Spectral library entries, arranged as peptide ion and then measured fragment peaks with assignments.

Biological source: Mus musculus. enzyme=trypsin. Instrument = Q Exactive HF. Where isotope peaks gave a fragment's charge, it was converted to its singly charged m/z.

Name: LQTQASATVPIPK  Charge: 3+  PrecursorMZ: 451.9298
143.118 2
147.113 16 y1+
159.077 2 int. AS
169.097 2
171.113 3
173.129 9 int. TV-CO
175.119 9
183.113 6 int. TV-H2O
183.149 9 int. PI-CO
185.165 5
187.144 9
195.077 2
200.140 2
201.124 14 int. TV
211.144 7 int. PI
212.103 3 int. QT-H2O
213.160 3
215.139 3
225.124 3 b2-NH3+
226.155 12 y2-H2O+
227.655 6 y4++
229.118 5
230.113 9 int. QT
233.165 4
239.151 4
240.133 3
242.114 3
242.150 18 b2+
244.166 100 y2+
246.156 2
249.160 7
276.170 3
301.151 5 int. TQA
325.187 2 b3-H2O+
343.197 3 b3+
354.226 2 y7-H2O++
357.250 4 y3+
358.173 2 int. QTQ
389.251 3
446.235 2
454.303 58 y4+
471.257 8 b4+
516.314 6
542.294 12 b5+
553.371 5 y5+
557.290 2
573.351 3
611.315 12 b6-H2O+
618.327 3
619.326 4
631.341 10
641.294 2
654.419 16 y6+
701.410 2
717.391 3
725.457 7 y7+
773.458 2
783.401 4 b8-H2O+
788.434 11
812.488 2 y8+
865.514 5 y9-H2O+
1138.497 15
1239.537 3
1241.664 9
Probability: 0.99

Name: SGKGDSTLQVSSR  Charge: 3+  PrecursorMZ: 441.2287
141.998 2
147.113 10
151.149 2
157.098 6
162.179 3
169.227 2
171.432 3
173.128 3
175.119 25 y1+
182.542 4
186.124 3 int. GK
187.144 9 int. TL-CO
196.774 3
199.181 29
213.143 3
215.139 3 int. TL
222.624 3
227.176 14
258.210 3
260.198 3
266.123 3
272.172 5
276.168 6
279.653 6 y5-H2O++
294.672 4
299.135 3
309.521 3
319.688 5
333.689 8
342.180 4
349.182 56 y3+
373.221 7
384.234 8
385.201 48
413.235 8
419.861 5
445.205 12 b5+
448.251 62 y4+
472.287 9
532.234 7 b6+
547.618 6
556.285 5
558.299 10 y5-H2O+
559.284 37 y5-NH3+
575.777 5
576.311 68 y5+
586.269 4
597.264 10
615.274 29 b7-H2O+
616.804 4
633.284 50 b7+
653.372 7
654.379 40
666.368 12
672.341 6
730.199 6
746.371 6 b8+
767.461 21
1016.616 5
1150.097 5
1195.575 5
1206.565 100
1226.121 8
1313.201 5
Probability: 0.99

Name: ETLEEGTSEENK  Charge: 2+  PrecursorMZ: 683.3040
140.070 5
155.184 2
164.588 2
167.082 2
185.092 10
187.144 5 int. TL-CO
203.103 9 a2+
210.235 3
213.087 32 b2-H2O+
215.139 8 int. TL
222.522 3
231.098 9 b2+
241.082 4 int. EE-H2O
242.268 2
243.135 26 int. LE
259.092 12 int. EE
261.156 15 y2+
280.166 10
308.161 19
311.862 3
326.171 33 b3-H2O+
342.133 3
346.124 4 int. SEE
372.176 4 int. LEE
390.198 7 y3+
455.213 6 b4-H2O+
493.707 3
519.242 7 y4+
554.499 3
559.257 5 y10-H2O++
606.274 30 y5+
653.578 5
695.776 3
707.320 4 y6+
746.333 9 y7-H2O+
764.342 100 y7+
798.745 5
864.831 4
875.377 17 y8-H2O+
887.715 4
893.387 65 y8+
1004.420 17 y9-H2O+
1022.428 56 y9+
1031.637 4
1135.512 23 y10+
1327.423 4
1397.000 4
Probability: 0.99